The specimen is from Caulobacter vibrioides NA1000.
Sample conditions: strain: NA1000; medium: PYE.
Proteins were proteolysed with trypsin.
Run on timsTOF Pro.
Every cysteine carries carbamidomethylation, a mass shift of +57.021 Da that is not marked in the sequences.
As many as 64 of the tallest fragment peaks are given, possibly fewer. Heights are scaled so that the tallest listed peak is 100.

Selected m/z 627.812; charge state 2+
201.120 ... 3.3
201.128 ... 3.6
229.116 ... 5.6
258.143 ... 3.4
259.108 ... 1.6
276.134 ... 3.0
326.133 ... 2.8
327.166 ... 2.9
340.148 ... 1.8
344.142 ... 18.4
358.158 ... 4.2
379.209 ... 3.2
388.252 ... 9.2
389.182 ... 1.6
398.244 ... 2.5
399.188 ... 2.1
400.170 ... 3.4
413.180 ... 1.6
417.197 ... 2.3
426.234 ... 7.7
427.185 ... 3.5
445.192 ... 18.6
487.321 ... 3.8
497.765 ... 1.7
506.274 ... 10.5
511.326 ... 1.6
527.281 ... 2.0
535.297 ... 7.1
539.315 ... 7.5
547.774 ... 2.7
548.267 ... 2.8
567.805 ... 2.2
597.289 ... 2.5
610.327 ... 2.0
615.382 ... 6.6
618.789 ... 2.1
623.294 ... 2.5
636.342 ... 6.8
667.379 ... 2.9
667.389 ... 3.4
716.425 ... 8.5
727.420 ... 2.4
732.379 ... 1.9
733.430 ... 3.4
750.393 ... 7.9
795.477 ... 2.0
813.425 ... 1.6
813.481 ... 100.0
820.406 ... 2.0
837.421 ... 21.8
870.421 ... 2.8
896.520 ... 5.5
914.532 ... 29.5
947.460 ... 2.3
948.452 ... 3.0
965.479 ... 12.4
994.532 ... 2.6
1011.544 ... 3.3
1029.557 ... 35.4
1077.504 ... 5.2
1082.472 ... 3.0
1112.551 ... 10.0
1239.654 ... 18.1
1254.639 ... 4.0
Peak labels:
379.209 → y3
535.297 → y5
636.342 → y6
750.393 → y7
837.421 → y8
965.479 → y9
1112.551 → y10
732.379 → y7-H2O
820.406 → y8-NH3
947.460 → y9-H2O
948.452 → y9-NH3
547.774 → y10-H2O++
548.267 → y10-NH3++
Call: AAFQSNTGVGFR
Probability correct: 99%
Also possible: none
Modified residues: none | Formula: C55H83N17O17 | Monoisotopic mass: 1253.6153 Da | Bond coverage: 7 of 11 | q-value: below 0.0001 | From protein: TonB-dependent receptor (CCNA_00210, A0A0H3C4Q2) | Species: Caulobacter vibrioides | Specificity: one end was not made by the enzyme | Order not shown by the fragments: G8-V9, G10-R12